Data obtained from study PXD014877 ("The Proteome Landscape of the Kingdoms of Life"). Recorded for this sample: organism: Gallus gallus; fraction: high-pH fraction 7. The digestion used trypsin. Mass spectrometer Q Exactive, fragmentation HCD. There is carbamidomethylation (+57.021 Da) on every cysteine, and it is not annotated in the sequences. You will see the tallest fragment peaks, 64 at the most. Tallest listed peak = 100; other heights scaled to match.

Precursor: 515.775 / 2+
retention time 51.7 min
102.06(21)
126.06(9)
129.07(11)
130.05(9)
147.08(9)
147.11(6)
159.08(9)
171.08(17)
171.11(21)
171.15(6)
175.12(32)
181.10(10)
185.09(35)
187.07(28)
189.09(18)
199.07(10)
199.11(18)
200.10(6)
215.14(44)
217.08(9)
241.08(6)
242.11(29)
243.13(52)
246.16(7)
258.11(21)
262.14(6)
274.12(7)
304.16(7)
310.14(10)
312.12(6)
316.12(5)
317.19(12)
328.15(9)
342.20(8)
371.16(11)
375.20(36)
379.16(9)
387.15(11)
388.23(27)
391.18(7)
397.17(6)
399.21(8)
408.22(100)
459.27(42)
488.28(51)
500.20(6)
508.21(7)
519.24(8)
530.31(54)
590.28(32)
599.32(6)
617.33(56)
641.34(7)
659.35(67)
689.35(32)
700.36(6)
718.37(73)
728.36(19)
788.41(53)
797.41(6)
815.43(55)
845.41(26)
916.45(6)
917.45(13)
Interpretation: LEVVAQEDK
Certainty: 0.99
Chemical formula: C44H75N11O17 | Monoisotopic mass: 1029.5342 Da | Explained intensity: 21% | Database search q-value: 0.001 | Measured neutral mass: 1029.535 Da | Order not shown by the fragments: none
Peak labels: imm E (102.06), y(1) (147.11), a(2) (215.14), b(2) (243.13), y(2) (262.14), b(3) (342.20), y(3) (391.18), y(4) (519.24), y(5) (590.28), y(6) (689.35), y(7) (788.41), y(8) (917.45)